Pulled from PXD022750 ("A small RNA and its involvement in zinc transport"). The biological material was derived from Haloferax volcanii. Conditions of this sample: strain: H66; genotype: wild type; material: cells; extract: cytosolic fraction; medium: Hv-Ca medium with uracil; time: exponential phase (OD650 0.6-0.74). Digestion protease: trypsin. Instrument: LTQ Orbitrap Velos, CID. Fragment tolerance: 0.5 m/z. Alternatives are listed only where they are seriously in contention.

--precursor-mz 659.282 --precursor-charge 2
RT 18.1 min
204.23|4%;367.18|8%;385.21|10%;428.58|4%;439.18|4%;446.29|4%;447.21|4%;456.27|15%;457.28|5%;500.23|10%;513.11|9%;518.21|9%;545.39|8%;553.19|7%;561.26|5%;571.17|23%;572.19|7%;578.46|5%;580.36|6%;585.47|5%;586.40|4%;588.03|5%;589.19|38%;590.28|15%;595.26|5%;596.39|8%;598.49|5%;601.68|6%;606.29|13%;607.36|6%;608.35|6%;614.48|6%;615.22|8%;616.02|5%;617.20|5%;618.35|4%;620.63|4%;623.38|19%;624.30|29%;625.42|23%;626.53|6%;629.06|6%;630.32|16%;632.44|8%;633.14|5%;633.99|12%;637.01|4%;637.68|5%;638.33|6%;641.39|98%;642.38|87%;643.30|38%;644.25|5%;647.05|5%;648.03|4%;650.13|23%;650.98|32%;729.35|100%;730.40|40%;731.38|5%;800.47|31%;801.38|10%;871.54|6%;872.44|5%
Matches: {"TDDDAAPADAEAR": "very high, 99%"}
Mods: none
Neutral mass: 1316.549 Da
Peak identities:
204.23|4% ?;367.18|8% ?;385.21|10% ?;428.58|4% ?;439.18|4% ?;446.29|4% y4;447.21|4% ?;456.27|15% ?;457.28|5% ?;500.23|10% b5-H2O;513.11|9% ?;518.21|9% b5;545.39|8% ?;553.19|7% ?;561.26|5% ?;571.17|23% b6-H2O;572.19|7% b6-H2O 13C;578.46|5% ?;580.36|6% ?;585.47|5% ?;586.40|4% ?;588.03|5% ?;589.19|38% b6;590.28|15% b6 13C;595.26|5% ?;596.39|8% ?;598.49|5% ?;601.68|6% ?;606.29|13% ?;607.36|6% ?;608.35|6% ?;614.48|6% ?;615.22|8% ?;616.02|5% ?;617.20|5% ?;618.35|4% ?;620.63|4% ?;623.38|19% ?;624.30|29% ?;625.42|23% ?;626.53|6% ?;629.06|6% ?;630.32|16% ?;632.44|8% y6;633.14|5% ?;633.99|12% ?;637.01|4% ?;637.68|5% ?;638.33|6% ?;641.39|98% ?;642.38|87% ?;643.30|38% ?;644.25|5% ?;647.05|5% ?;648.03|4% ?;650.13|23% precursor-H2O²⁺;650.98|32% ?;729.35|100% y7;730.40|40% y7 13C;731.38|5% ?;800.47|31% y8;801.38|10% y8 13C;871.54|6% y9;872.44|5% ?